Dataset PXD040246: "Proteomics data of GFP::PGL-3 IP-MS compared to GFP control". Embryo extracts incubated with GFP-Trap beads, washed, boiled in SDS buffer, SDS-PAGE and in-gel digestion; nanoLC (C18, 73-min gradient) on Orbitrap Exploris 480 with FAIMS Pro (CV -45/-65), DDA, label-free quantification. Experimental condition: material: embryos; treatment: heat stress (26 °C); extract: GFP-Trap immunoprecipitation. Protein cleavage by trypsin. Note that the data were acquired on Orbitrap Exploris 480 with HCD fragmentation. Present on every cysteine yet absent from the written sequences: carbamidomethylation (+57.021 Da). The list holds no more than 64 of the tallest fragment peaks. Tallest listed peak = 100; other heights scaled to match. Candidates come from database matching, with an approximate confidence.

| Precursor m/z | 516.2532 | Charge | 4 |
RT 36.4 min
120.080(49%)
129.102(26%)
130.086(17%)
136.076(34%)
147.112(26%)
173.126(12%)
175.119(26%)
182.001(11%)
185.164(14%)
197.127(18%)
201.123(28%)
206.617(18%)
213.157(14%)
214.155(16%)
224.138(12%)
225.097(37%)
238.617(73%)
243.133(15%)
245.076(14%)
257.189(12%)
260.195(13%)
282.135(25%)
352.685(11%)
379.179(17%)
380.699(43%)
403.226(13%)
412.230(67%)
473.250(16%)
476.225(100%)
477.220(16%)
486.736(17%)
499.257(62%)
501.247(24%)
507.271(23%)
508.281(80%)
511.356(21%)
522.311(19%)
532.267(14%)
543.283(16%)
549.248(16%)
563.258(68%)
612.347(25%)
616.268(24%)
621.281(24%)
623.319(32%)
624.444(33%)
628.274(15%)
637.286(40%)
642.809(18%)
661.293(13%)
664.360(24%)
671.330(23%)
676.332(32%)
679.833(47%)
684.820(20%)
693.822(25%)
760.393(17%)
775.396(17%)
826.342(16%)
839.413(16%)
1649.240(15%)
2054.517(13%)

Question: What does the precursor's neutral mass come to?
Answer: Neutral mass = 4 × (m/z − 1.00728) = 2060.984 Da.

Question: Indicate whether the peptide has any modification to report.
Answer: Yes, specifically oxidation on M17.

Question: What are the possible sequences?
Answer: HSLYDKLDEDGIISPGM(+15.99)R
ID confidence: secure, 99%

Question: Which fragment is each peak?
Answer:
mz,ion
175.119,y1
379.179,y3
476.225,y4
238.617,y4++
563.258,y5
282.135,y5++
676.332,y6
225.097,b2
501.247,b4
616.268,b5
486.736,b8++
637.286,b11++
693.822,b12++
412.230,y4-CH4SO
206.617,y4-CH4SO++
499.257,y5-CH4SO
612.347,y6-CH4SO
628.274,b11-H2O++
684.820,b12-H2O++
473.250,a4
136.076,Y immonium

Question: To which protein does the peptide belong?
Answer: DNA-directed RNA polymerase II subunit RPB2 (rpb-2, Q10578), residues 848 to 865.

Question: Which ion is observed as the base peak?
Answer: Peak m/z 476.225 -> y4: the last 4 residues (PGMR), charge 1+.